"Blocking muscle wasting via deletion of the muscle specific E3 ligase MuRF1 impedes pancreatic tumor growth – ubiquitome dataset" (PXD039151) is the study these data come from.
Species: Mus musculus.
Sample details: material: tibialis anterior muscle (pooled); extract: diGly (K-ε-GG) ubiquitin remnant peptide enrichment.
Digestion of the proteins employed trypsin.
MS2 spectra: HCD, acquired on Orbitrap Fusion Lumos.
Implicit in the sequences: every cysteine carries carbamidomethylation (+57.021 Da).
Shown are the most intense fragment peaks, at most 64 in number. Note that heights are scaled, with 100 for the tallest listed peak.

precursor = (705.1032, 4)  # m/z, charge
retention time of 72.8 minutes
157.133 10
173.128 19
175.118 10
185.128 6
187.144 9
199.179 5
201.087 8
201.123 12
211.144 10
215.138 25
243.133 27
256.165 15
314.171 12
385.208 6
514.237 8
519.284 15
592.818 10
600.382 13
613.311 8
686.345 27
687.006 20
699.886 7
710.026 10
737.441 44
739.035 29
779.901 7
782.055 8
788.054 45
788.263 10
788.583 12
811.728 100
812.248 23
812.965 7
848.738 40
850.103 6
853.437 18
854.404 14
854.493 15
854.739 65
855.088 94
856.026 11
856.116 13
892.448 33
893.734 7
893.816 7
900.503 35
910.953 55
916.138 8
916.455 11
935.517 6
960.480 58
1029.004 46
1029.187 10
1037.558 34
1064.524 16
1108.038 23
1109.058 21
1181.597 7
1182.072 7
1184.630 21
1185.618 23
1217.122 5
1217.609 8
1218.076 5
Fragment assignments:
- y20^3+, 811.73
- y21^3+, 854.74
- y15^2+, 960.48
- y14^2+, 910.95
- y16^2+, 1029.00
- y19^3+, 788.05
- y6, 737.44
- y7, 900.50
- y8, 1037.56
- y22^3+, 892.45
- y18^3+, 739.04
- internal LE, 243.13
- y16^3+, 686.35
- internal TL, 215.14
- y18^2+, 1108.04
- y9, 1184.63
- y13^2+, 853.44
- y17^2+, 1064.52
- y8^2+, 519.28
- b3, 256.17
- y5, 600.38
- internal ALE, 314.17
- y17^3+, 710.03
- internal AL-CO, 157.13
- y9^2+, 592.82
- y1, 175.12
- internal TL-CO, 187.14
- internal EA, 201.09
- y23^3+, 916.14
- y19^2+, 1181.60
- y11^2+, 699.89
- y12^2+, 779.90
- internal AL, 185.13
- b4, 385.21
- y20^2+, 1217.12
ID: AALEAFSAHVDFCTLFHYHQLLAR
Certainty: 99%
PTMs: only the fixed ones
Formula: C130H189N35O34S
Precursor mass error: -0.7 ppm
Bonds covered: 19 of 23
Source protein: Transmembrane protein 143 (Tmem143, Q8VD26)
Protein positions: 95-118
Protein's organism: Mus musculus
Observed mass: 2816.384 Da